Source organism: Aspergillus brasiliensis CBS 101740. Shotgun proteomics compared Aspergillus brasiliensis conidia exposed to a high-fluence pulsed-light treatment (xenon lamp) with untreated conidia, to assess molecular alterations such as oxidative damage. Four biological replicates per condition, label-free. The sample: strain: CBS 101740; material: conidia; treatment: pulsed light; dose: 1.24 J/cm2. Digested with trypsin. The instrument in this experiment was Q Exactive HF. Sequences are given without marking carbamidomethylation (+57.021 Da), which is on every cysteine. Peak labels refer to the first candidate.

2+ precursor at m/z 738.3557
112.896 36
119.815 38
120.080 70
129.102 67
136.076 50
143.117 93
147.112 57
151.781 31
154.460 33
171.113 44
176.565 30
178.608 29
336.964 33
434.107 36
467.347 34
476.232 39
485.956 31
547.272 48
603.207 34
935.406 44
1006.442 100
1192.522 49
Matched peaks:
147.112 → y(1)+ +K
476.232 → y(4)+ +EAE
547.272 → y(5)+ +A
935.406 → y(8)+ +CDL
1006.442 → y(9)+ +A
1192.522 → y(11)+ +DA
171.113 → b(2)+ +GL
129.102 → y(1)-H2O+
143.117 → a(2)+
Top candidate: GLLDAACDLAEAEK
Confidence: 99%
PTMs: only the fixed ones | Monoisotopic mass: 1474.6974 Da | Matched intensity: 53% | From protein: BSD domain-containing protein (ASPBRDRAFT_278438, A0A1L9UCQ2) | Taxon: Aspergillus brasiliensis